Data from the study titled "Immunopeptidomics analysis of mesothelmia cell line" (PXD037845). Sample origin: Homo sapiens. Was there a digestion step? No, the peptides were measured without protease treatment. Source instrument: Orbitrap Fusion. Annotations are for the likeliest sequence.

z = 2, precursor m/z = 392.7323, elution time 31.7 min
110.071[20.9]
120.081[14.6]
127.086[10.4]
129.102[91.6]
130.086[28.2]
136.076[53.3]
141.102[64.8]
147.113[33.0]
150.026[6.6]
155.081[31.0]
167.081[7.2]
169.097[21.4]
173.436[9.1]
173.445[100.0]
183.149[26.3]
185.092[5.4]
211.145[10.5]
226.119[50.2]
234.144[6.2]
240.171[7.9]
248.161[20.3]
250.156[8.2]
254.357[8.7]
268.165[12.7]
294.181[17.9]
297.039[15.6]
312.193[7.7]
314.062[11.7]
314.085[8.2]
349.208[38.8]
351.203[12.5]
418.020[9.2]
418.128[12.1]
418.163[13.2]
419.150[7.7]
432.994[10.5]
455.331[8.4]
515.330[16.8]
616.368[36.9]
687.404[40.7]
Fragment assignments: 147.113 y1, 248.161 y2, 349.208 y3, 616.368 y6, 687.404 y7, 169.097 b2, 226.119 b3, 129.102 y1-H2O, 130.086 y1-NH3, 141.102 a2, 268.165 int. GPL, 294.181 int. PLT-H2O, 312.193 int. PLT
Peptide candidates: {"PAGPLTTK": "almost certain, 99%"}
Mods: none
Formula: C35H61N9O11
Precursor mass error: +1.3 ppm
Share of listed intensity explained: 51%
Bond coverage: 6 of 7
Organism: Homo sapiens